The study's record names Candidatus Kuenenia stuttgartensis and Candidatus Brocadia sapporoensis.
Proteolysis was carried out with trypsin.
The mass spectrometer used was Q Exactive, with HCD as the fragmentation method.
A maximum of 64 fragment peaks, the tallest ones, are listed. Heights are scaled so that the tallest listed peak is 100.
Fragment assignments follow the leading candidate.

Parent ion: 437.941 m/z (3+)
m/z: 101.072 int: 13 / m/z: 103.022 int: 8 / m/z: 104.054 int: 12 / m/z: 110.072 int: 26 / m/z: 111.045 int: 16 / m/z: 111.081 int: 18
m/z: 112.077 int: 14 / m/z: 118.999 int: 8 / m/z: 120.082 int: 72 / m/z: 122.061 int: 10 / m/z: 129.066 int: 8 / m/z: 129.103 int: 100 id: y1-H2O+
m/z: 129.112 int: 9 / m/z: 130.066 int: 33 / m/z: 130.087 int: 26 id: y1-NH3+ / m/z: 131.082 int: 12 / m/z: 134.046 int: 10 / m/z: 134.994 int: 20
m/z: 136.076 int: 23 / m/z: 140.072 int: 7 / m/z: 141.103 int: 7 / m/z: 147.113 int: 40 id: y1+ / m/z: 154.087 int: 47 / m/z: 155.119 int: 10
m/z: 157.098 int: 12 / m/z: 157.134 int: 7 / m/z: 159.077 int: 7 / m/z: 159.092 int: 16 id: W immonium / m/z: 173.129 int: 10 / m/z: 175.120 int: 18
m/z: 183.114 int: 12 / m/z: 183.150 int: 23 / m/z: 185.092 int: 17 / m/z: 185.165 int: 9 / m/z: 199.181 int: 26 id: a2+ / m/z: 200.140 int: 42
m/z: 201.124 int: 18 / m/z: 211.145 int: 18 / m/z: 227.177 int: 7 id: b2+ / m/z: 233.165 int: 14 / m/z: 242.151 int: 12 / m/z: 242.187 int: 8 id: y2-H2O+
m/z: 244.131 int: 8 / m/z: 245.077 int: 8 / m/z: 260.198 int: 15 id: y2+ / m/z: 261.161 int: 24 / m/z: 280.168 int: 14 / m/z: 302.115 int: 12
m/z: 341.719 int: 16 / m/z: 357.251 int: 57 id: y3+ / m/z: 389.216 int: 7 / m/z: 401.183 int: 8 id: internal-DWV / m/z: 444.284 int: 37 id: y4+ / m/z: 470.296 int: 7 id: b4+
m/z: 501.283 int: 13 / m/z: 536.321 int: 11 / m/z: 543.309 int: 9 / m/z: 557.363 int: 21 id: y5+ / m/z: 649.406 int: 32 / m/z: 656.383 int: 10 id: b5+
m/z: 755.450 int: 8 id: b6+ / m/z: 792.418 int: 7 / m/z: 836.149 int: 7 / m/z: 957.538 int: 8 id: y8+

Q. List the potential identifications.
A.
1. LLKDWVISPLK (confident)

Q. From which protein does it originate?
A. DNA mismatch repair protein MutS (mutS, Q1Q295, Kuenenia stuttgartiensis), residues 306 to 316.

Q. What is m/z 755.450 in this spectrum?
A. That's b6+ at m/z 755.450, in other words the first 6 residues (LLKDWV), charge 1+.